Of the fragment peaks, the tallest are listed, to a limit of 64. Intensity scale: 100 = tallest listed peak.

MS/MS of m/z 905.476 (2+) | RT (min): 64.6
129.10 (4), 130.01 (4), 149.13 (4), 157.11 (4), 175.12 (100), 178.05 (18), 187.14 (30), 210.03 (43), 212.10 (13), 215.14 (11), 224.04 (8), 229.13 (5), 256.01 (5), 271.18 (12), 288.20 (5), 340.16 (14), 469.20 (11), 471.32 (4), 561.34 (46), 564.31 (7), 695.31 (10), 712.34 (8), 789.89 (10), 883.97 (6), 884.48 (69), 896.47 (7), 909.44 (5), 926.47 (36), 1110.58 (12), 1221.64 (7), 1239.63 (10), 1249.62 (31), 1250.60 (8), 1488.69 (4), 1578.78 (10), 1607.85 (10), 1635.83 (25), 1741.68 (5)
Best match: TLPNQESRPPESSVLR
Confidence in the match: 90%
Share of listed intensity explained: 77%
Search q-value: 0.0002
Protein match: Uncharacterized protein (LtaPh_2706400, A0A640KK59)
Position in protein: 96-111
Stretches of unproven order: T1-L2, P3-E6, S7-R8, P9-E11
Fragment matches:
mz,ion
175.12,y1
288.20,y2
561.34,y5
884.48,y8
564.31,y10^2
215.14,b2
926.47,b8
1249.62,b11
712.34,b13^2
1635.83,b15
157.11,y1-18
271.18,y2-17
1110.58,y10-17
1239.63,y11-17
1578.78,y14-17
789.89,y14-17^2
909.44,b8-17
187.14,a2
896.47,precursor-18^2
212.10,internal PN
340.16,internal PNQ
469.20,internal PNQE

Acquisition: The study covers Leishmania tarentolae and Trypanosoma cruzi cruzi. Cryo-EM study of mitoribosomes purified from the kinetoplastid parasites Leishmania tarentolae and Trypanosoma cruzi. Proteomics of the purified mitoribosome samples identifies their protein composition. The two species are analysed separately, without a treatment comparison. The sample was digested using trypsin. Instrument and fragmentation method: Q Exactive, HCD.